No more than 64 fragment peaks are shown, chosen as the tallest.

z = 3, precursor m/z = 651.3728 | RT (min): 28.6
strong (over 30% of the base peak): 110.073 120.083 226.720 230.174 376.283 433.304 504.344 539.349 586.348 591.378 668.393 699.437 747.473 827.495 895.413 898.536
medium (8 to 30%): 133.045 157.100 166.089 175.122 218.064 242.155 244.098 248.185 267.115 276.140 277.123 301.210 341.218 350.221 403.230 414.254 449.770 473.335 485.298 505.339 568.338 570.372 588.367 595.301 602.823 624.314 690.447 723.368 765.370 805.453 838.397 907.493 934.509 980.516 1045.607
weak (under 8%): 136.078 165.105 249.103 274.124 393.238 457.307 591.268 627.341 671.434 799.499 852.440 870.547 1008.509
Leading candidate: [TMT6plex]-APSTLQAFC[Carbamidomethyl]GVSAGK[TMT6plex] (99%)
Chemical formula: C80[13C]8H144N20[15N]2O25S; Precursor error: +18.6 ppm; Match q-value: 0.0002; Observed mass: 1951.097 Da
Fragment ions: 376.283: y(1)+, 433.304: y(2)+, 504.344: y(3)+, 591.378: y(4)+, 690.447: y(5)+, 747.473: y(6)+, 627.341: y(10)++, 301.210: b(1)+, 485.298: b(3)+, 586.348: b(4)+, 699.437: b(5)+, 827.495: b(6)+, 898.536: b(7)+, 1045.607: b(8)+, 568.338: b(4)-H2O+, 457.307: a(3)+, 671.434: a(5)+, 799.499: a(6)+, 870.547: a(7)+, 157.100: int GV, 218.064: int C[Carbamidomethyl]G, 242.155: int LQ, 120.083: imm. F, 133.045: imm. C(cam), 230.174: intact tag, 505.339: y(3)+ isotope

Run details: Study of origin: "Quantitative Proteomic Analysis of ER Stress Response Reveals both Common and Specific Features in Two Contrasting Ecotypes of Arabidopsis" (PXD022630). This sample is of Arabidopsis thaliana origin. Whole 9-day-old seedlings treated 12 h with 5 µg/mL tunicamycin or untreated; urea lysis, TCA precipitation, trypsin digestion, TMT labelling, high-pH reverse-phase fractionation, nanoLC-MS/MS on Q Exactive Plus. Recorded for this sample: material: whole seedlings. Cleaved with trypsin. The peptide ions were fragmented by HCD.